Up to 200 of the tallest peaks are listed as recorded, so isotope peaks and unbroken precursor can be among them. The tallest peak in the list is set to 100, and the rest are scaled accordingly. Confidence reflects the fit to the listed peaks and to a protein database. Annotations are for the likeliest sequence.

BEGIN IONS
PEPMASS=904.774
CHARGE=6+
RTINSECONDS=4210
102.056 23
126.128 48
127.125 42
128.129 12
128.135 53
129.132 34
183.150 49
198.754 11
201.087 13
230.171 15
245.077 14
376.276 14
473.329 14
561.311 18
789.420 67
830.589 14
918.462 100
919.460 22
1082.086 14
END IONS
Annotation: 376.276 y_1 +K[+229.1629], 473.329 y_2 +P, 830.589 y_3 +K[+229.1629], 561.311 b_3 +[+229.1629]-TET, 789.420 b_5 +VE, 918.462 b_6 +E, 201.087 int. EA, 245.077 int. ED, 102.056 Imm-E, 230.171 cleaved tag, 126.128 tag reporter, 127.125 tag reporter, 128.129 tag reporter, 128.135 tag reporter, 129.132 tag reporter, 919.460 b_6 isotope
Peptide candidates:
1. [+229.1629]-TETVEEPIEDEAEAEK[+229.1629]EEATEDEAEVEEEEEDK[+229.1629]DK[+229.1629]PK[+229.1629] (0.60)
Measured neutral mass: 5422.600 Da

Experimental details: Derived from Danio rerio. Sample details: material: liver; time: 21 days exposure. For digestion, trypsin was used. Data were collected on Q Exactive.